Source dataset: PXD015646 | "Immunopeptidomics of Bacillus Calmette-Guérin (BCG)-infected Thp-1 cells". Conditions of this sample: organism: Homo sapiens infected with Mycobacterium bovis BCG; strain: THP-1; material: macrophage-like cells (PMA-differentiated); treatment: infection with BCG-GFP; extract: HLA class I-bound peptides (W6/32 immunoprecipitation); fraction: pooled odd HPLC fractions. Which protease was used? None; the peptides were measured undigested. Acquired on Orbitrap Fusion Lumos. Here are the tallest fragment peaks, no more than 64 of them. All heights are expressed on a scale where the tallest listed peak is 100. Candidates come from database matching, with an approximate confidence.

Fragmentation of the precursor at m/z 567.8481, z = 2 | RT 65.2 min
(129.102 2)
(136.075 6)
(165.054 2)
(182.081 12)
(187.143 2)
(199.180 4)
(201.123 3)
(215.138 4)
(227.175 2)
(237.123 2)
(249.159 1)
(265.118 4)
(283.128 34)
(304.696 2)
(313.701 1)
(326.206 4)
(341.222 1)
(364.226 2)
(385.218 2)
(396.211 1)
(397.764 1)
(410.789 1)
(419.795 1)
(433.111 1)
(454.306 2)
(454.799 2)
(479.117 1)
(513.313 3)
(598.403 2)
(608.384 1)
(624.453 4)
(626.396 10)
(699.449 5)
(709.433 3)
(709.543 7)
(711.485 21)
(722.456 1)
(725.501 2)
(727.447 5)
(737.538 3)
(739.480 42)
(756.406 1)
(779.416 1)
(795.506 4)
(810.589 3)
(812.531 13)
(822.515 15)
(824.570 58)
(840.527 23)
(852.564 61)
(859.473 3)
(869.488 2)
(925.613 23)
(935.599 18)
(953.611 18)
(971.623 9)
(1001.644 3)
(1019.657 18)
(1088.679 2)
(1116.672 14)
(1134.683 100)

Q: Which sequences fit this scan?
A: DLRKILITY - 99%

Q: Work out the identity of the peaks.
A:
136.075  imm(Y)
182.081  y1
187.143  IT-CO internal
199.180  IL-CO internal
201.123  a2
215.138  IT internal
227.175  IL internal
265.118  y2-H2O
283.128  y2
304.696  b5-H2O²⁺
313.701  b5²⁺
385.218  b3
396.211  y3
513.313  b4
598.403  a5
608.384  b5-H2O
626.396  b5
711.485  a6
722.456  b6-NH3
739.480  b6
824.570  a7
852.564  b7
925.613  a8
935.599  b8-H2O
953.611  b8
1001.644  y8-H2O
1019.657  y8
1134.683  p

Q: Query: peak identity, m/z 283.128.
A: m/z 283.128 is y2: the last 2 residues (TY), charge 1+.